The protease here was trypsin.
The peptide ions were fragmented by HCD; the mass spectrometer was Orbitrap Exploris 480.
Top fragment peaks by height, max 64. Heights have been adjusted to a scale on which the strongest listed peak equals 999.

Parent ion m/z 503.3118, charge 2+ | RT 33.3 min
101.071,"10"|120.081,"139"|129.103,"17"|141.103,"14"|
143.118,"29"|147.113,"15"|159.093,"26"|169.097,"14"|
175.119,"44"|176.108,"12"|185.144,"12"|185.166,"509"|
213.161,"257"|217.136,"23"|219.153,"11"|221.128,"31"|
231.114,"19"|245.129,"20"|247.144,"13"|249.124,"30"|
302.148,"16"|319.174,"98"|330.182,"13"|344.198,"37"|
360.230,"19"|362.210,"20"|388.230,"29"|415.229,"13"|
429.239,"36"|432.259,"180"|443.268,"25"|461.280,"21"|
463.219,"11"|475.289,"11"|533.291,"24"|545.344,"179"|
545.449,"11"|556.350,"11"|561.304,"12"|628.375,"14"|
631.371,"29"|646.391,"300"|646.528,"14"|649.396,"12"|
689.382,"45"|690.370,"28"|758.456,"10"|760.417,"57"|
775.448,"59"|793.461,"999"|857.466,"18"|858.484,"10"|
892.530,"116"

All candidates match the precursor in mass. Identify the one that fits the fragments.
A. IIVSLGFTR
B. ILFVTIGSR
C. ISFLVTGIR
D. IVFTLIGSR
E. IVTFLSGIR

D fits best. Matched fragment ions of the b and y series: 2 for A, 4 for B, 4 for C, 10 for D and 7 for E.

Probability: 0.99
Marked peaks: 793.461 (y_7); 185.166 (a_2); 646.391 (y_6); 213.161 (b_2); 432.259 (y_4); 545.344 (y_5); 120.081 (imm. F); 892.530 (y_8); 319.174 (y_3); 775.448 (y_7-H2O); 175.119 (y_1); 344.198 (int(FTL-H2O)); 221.128 (int(FT-CO)); 249.124 (int(FT)); 388.230 (y_7-H2O²⁺); 443.268 (b_4-H2O); 461.280 (b_4); 362.210 (int(FTL)); 245.129 (y_2-NH3); 231.114 (int(FT-H2O)); 360.230 (b_3); 302.148 (y_3-NH3); 628.375 (y_6-H2O); 247.144 (int(VF)); 415.229 (y_4-NH3); 556.350 (b_5-H2O)